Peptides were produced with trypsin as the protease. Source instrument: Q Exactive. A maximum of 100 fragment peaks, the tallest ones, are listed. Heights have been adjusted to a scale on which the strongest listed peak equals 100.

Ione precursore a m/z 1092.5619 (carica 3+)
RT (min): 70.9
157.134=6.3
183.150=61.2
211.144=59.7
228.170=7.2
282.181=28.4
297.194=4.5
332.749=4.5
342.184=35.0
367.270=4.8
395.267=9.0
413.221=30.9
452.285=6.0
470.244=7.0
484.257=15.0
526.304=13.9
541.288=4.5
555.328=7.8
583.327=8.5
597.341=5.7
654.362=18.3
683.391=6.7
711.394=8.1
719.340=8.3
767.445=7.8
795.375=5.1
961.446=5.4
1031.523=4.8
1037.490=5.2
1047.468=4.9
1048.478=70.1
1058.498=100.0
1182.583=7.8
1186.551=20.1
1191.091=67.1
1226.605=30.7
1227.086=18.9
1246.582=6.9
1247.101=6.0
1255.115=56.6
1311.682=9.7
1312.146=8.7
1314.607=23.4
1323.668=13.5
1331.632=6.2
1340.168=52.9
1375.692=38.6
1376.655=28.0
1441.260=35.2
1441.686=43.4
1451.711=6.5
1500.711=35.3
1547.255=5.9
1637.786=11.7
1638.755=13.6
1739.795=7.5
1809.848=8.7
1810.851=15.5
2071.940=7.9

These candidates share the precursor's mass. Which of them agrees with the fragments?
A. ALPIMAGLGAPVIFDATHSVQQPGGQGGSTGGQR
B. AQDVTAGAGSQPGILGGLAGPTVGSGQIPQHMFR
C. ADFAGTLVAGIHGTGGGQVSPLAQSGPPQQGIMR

Best fit: A

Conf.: 0.99
Peak labels: 157.134: a_2, 183.150: int LP-CO, 211.144: int LP, 282.181: b_3, 342.184: int PIM, 367.270: a_4, 395.267: b_4, 413.221: int PIMA, 470.244: int PIMAG, 526.304: b_5, 583.327: int PIMAGL, 597.341: b_6, 654.362: b_7, 719.340: y_8, 767.445: b_8, 961.446: y_11, 1058.498: y_12, 1182.583: y_24-NH3++, 1186.551: y_13, 1191.091: y_24++, 1226.605: y_25++, 1246.582: y_26-NH3++, 1255.115: y_26++, 1314.607: y_14, 1331.632: y_28-NH3++, 1340.168: y_28++, 1375.692: y_29++, 1500.711: y_16, 1637.786: y_17, 1809.848: y_19, 1810.851: y_19 isotope, 2071.940: y_21